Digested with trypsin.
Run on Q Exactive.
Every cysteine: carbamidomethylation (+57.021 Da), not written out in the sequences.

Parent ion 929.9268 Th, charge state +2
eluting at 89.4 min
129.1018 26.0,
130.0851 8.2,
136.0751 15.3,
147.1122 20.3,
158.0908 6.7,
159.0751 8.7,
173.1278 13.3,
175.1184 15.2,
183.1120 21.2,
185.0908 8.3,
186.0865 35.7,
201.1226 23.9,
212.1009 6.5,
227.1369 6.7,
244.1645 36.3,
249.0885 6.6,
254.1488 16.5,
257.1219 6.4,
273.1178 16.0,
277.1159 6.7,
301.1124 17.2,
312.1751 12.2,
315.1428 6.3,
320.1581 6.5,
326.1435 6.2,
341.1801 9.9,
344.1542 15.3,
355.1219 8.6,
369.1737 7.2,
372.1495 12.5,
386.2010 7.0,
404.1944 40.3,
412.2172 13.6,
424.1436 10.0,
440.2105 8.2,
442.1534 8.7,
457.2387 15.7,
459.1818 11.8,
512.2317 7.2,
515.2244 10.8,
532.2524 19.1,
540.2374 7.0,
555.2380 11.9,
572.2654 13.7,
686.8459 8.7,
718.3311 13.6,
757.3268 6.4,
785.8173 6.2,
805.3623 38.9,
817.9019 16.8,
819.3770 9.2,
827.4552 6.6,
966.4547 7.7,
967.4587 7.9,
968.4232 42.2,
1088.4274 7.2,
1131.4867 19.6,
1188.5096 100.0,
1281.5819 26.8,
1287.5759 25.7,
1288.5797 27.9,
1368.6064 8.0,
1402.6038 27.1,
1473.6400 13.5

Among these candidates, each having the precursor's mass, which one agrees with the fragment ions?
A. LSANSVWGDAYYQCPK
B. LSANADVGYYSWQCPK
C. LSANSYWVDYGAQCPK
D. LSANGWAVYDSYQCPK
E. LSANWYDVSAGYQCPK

B.

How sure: very strong, 99%
Ions assigned: 129.1018 -> y1-H2O, 130.0851 -> y1-NH3, 136.0751 -> Y immonium, 147.1122 -> y1, 158.0908 -> AN-CO internal, 159.0751 -> SA internal, 173.1278 -> a2, 183.1120 -> b2-H2O, 186.0865 -> AN internal, 201.1226 -> b2, 227.1369 -> y2-NH3, 244.1645 -> y2, 254.1488 -> b3-H2O, 257.1219 -> ANA internal, 273.1178 -> SAN internal, 301.1124 -> NAD internal, 315.1428 -> WQ internal, 320.1581 -> VGY internal, 344.1542 -> SANA internal, 369.1737 -> b4-NH3, 372.1495 -> ANAD internal, 386.2010 -> b4, 404.1944 -> y3, 440.2105 -> b5-NH3, 457.2387 -> b5, 515.2244 -> y4-NH3, 532.2524 -> y4, 555.2380 -> b6-NH3, 572.2654 -> b6, 718.3311 -> y5, 805.3623 -> y6, 968.4232 -> y7, 1131.4867 -> y8, 1188.5096 -> y9, 1287.5759 -> y10, 1288.5797 -> y10 13C, 1402.6038 -> y11, 1473.6400 -> y12